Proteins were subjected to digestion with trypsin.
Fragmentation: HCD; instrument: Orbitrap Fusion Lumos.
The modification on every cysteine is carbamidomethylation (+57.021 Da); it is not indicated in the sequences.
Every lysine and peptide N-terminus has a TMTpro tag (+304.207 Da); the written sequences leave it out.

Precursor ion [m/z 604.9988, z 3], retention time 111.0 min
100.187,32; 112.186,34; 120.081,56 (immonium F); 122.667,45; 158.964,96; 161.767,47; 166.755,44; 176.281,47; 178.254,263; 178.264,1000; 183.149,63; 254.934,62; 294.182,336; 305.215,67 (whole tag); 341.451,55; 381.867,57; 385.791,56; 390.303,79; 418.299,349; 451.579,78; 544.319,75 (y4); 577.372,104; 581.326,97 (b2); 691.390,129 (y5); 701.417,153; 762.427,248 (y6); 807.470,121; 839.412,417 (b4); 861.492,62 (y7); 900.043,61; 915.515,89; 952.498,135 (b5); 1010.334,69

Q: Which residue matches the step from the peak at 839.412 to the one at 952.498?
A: The difference is 113.086, which corresponds to leucine or isoleucine (L/I), residue mass 113.084.

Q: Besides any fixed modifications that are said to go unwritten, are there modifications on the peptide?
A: No modification to report.

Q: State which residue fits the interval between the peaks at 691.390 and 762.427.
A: They sit 71.037 apart, and that matches alanine (A) (residue mass 71.037).

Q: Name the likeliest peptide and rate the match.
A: EFEELVAFIQQR
ID confidence: near certain, 99%
Other possibilities: nothing close

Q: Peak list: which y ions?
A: y4, y5, y6 and y7.

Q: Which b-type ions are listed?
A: b2, b4 and b5.

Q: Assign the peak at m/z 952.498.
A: Assignment for m/z 952.498: b5, i.e. the first 5 residues (EFEEL), charge 1+.

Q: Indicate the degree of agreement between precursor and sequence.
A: The deviation from the calculated m/z of 604.9987 is +0.2 ppm.